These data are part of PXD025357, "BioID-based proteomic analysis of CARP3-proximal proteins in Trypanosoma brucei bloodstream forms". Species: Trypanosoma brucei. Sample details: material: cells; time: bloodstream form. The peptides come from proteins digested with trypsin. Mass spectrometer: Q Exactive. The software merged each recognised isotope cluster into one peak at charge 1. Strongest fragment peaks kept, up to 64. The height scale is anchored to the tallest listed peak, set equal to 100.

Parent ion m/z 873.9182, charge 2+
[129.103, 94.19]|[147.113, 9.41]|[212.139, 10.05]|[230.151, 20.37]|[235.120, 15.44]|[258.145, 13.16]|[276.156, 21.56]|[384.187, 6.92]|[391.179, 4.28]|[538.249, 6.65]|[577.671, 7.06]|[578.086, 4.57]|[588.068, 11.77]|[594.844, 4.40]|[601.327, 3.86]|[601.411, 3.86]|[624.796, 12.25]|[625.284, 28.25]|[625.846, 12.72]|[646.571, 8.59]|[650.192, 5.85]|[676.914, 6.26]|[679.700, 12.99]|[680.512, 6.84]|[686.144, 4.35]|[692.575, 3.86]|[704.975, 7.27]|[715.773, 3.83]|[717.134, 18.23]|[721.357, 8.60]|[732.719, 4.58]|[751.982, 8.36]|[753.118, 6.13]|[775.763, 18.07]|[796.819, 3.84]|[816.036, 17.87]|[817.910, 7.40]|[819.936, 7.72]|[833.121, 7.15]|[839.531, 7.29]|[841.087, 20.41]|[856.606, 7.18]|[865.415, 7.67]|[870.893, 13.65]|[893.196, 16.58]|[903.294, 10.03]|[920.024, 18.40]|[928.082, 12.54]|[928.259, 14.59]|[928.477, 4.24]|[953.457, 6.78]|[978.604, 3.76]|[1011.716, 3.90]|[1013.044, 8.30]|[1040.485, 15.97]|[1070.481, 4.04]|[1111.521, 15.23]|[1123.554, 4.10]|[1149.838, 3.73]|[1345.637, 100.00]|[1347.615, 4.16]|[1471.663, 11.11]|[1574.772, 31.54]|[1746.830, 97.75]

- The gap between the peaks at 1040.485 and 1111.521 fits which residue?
  The two peaks differ by 71.036; this matches alanine (A), residue mass 71.037.

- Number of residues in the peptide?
  It contains 17 residues.

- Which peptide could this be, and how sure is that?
  GDTKPHASGTAVSFDEK, very strong, 99%

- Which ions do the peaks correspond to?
  129.10 y1-H2O, 147.11 y1, 258.15 y2-H2O, 276.16 y2, 384.19 b4-H2O, 391.18 y3, 538.25 y4, 624.80 y12^2+, 625.28 y5, 865.42 precursor-NH3^2+, 953.46 y9, 1040.49 y10, 1111.52 y11, 1345.64 y13, 1471.66 b15, 1574.77 y15, 1746.83 precursor